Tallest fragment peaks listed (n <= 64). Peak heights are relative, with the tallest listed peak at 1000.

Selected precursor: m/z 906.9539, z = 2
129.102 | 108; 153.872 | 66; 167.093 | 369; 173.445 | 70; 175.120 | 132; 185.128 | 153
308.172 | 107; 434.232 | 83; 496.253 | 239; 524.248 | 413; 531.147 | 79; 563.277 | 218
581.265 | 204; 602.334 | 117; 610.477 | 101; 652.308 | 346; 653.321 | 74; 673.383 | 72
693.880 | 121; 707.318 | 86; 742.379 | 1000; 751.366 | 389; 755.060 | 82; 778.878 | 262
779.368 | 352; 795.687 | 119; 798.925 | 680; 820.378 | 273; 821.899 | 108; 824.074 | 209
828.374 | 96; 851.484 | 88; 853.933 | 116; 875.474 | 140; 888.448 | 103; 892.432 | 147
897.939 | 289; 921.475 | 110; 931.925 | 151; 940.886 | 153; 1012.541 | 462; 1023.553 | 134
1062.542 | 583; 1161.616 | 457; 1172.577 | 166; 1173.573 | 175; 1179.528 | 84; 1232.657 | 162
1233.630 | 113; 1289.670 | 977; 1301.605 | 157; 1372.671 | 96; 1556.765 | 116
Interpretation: unassigned
Measured neutral mass: 1811.893 Da

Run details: Enzyme: trypsin. The fragmentation method was HCD, and the measurements were made on LTQ Orbitrap Elite.